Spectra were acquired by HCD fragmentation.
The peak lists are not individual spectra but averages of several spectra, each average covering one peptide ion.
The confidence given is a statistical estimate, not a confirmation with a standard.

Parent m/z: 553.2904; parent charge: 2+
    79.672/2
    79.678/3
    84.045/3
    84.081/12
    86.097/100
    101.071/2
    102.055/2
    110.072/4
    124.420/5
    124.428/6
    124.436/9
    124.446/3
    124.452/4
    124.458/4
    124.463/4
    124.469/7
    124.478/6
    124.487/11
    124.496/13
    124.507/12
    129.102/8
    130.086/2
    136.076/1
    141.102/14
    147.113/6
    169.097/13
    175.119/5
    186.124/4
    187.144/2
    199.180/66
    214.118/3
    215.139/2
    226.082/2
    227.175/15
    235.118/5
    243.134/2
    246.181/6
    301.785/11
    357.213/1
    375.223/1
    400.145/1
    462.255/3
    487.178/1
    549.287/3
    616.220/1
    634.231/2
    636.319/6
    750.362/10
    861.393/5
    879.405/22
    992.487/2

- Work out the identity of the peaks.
  147.113,y1 +K
246.181,y2 +V
375.223,y3 +E
462.255,y4 +S
549.287,y5 +S
636.319,y6 +S
750.362,y7 +N
879.405,y8 +E
992.487,y9 +I
227.175,b2 +LI
129.102,y1-H2O
130.086,y1-NH3
357.213,y3-H2O
861.393,y8-H2O
199.180,a2
215.139,internal IE-CO
243.134,internal IE
84.045,immonium E-H2O
84.081,immonium K-NH3
86.097,immonium L/I
102.055,immonium E

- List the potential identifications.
  LIENSSSEVK (near certain, 99%)